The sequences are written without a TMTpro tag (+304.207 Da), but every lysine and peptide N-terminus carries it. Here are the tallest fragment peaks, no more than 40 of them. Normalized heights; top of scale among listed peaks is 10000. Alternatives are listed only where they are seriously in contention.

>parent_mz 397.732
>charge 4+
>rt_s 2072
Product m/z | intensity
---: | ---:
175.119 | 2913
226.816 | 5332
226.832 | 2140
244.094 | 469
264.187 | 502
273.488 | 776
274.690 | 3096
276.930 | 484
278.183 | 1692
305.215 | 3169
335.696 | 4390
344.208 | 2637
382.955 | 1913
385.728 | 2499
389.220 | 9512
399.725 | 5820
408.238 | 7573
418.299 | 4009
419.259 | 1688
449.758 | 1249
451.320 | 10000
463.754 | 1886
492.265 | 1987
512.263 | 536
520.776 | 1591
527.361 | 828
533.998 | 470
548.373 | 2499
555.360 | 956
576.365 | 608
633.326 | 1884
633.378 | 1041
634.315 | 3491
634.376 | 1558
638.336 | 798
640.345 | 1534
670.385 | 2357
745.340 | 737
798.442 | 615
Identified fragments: 451.32 (y1), 399.73 (b4++), 335.70 (b3++), 418.30 (b1), 305.22 (whole tag), 274.69 (y2++), 548.37 (y2), 670.39 (b3), 492.27 (b6++), 463.75 (b5++), 278.18 (b2++), 520.78 (b7++), 555.36 (b2), 527.36 (a2), 798.44 (b4), 512.26 (b7-NH3++), 244.09 (internal DQ)
Putative peptide: IHDQQGGPK
Probability: 99%
Could also be: n/a
Formula: C57[13C]14H116N16[15N]4O20
Monoisotopic mass: 1586.9026 Da
Share of listed intensity explained: 47%
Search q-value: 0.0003
Protein match: Nitrogen fixation specific regulatory protein NifA (nifA, Q6MRD2)
Protein positions: 407-415
Species: Bdellovibrio bacteriovorus
Observed mass: 1586.899 Da

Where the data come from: The biological source of the sample is Bdellovibrio bacteriovorus HD100. Sample details: strain: HD100 and K-12 MG1655; material: cell pellet; genotype: wild type; medium: Ca/HEPES buffer. For digestion, trypsin was used. Instrument for these spectra: Orbitrap Fusion Lumos.